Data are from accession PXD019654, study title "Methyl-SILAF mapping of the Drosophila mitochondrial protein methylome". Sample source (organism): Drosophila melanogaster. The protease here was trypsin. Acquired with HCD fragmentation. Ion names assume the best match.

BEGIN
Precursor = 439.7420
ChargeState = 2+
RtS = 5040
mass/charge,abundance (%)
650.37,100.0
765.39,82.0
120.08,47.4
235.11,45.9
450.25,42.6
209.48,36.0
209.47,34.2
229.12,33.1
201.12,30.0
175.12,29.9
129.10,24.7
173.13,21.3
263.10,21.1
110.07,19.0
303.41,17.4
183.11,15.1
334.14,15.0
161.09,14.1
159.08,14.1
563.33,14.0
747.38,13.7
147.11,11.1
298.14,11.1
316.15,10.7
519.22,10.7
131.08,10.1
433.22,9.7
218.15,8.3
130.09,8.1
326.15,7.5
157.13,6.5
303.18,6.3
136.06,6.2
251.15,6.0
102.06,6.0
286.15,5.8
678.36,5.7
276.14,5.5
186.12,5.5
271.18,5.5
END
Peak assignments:
y(1)+: 175.12
y(2)+: 303.18
y(3)+: 450.25
y(4)+: 563.33
y(5)+: 650.37
y(6)+: 765.39
b(2)+: 229.12
b(3)+: 316.15
y(2)-NH3+: 286.15
y(3)-NH3+: 433.22
y(6)-H2O+: 747.38
b(3)-H2O+: 298.14
a(2)+: 201.12
internal FQ: 276.14
immonium F: 120.08
Best match: IDSIFQR
Estimated probability: 99%
Competing matches: n/a
Modifications: none; Monoisotopic mass: 877.4658 Da; Mass error: +4.2 ppm; Explained intensity: 54%; Backbone bonds with an ion: 6 of 6; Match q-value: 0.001; Protein's organism: Drosophila melanogaster; Termini: one end was not made by the enzyme